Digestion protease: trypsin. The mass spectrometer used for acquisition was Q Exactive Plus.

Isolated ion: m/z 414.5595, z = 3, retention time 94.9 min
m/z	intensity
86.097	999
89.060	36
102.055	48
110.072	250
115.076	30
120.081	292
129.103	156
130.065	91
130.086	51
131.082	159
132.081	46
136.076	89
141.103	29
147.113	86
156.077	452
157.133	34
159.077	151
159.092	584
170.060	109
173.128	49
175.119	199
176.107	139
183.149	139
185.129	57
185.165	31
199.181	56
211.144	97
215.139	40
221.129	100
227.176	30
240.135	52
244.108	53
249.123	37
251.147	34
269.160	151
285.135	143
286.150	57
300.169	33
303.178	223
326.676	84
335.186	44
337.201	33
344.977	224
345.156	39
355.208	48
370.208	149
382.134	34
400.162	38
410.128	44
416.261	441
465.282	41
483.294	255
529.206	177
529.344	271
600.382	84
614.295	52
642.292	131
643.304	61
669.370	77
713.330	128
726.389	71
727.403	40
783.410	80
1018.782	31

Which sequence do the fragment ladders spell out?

The uncharged mass of the precursor at m/z 414.5595 (3+) is 1240.657 Da.

The y ladder begins at 19.018 (water plus a proton) and is read from the C-terminus:
y1 175.119: +156.101 = R
y2 303.178: +128.059 = Q
y3 416.261: +113.083 = L/I
y4 529.344: +113.083 = L/I
y5 600.382: +71.038 = A
Interval from the last y ion to the full peptide (MH+): 641.28 = a gap, left open

b ladder from the N-terminus, baseline proton = 1.007:
b2 285.135: +284.128 = a mass that would fit F + H
b3 400.162: +115.027 = D
b4 529.206: +129.044 = E
b5 642.292: +113.086 = L/I
b6 713.330: +71.038 = A

What the steps support is {284.128}DELALLQR; they leave the rest open. L is written for L/I.

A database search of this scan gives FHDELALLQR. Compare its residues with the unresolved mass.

Gap 284.128 -> FH (284.127)
Total: 1240.656 Da calculated, 1240.657 Da from the precursor.

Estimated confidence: very strong
Marked peaks: {"y1": 175.119, "y2": 303.178, "y3": 416.261, "y4": 529.344, "y5": 600.382, "b2": 285.135, "b3": 400.162, "b4": 529.206, "b5": 642.292, "b6": 713.330, "y2-NH3": 286.150, "a5": 614.295, "int LA-CO": 157.133, "int LA": 185.129, "int LL-CO": 199.181, "int LL": 227.176, "int HDE": 382.134, "immonium L/I": 86.097, "immonium E": 102.055, "immonium H": 110.072, "immonium F": 120.081}